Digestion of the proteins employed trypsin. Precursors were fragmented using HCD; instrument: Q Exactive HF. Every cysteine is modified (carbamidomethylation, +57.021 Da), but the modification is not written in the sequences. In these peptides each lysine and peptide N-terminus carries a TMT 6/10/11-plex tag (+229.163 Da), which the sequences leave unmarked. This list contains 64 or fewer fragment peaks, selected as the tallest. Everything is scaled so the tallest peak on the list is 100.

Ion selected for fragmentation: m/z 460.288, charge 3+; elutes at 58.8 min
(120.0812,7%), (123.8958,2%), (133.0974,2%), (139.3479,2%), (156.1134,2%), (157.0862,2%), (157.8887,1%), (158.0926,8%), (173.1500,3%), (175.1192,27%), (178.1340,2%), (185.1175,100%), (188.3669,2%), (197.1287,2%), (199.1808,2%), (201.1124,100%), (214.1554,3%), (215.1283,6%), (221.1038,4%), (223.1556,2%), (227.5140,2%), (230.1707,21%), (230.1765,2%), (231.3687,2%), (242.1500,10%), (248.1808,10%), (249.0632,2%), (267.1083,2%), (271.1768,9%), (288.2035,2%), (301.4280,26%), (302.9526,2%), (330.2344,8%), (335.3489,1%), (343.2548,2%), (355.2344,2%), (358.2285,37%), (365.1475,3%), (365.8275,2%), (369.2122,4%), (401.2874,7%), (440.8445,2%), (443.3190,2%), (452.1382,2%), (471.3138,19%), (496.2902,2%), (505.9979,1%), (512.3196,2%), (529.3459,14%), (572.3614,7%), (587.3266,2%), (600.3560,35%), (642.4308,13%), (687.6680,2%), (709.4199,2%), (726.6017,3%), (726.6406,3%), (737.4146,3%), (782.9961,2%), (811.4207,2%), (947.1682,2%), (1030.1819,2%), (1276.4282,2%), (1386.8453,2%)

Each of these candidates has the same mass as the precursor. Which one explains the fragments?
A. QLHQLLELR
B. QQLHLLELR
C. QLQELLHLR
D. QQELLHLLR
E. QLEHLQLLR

Option E. Matched ions (b and y): 4 for A, 3 for B, 4 for C, 4 for D and 10 for E.

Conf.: strong, 90%
Fragment ions: y1-NH3 (158.0926), y1 (175.1192), whole tag (230.1707), y2-NH3 (271.1768), y2 (288.2035), a1 (330.2344), int(LQL) (355.2344), b1 (358.2285), b4++ (369.2122), y3 (401.2874), a2 (443.3190), b2 (471.3138), y4-NH3 (512.3196), y4 (529.3459), a3 (572.3614), b3 (600.3560), y5 (642.4308), a4 (709.4199), b4 (737.4146)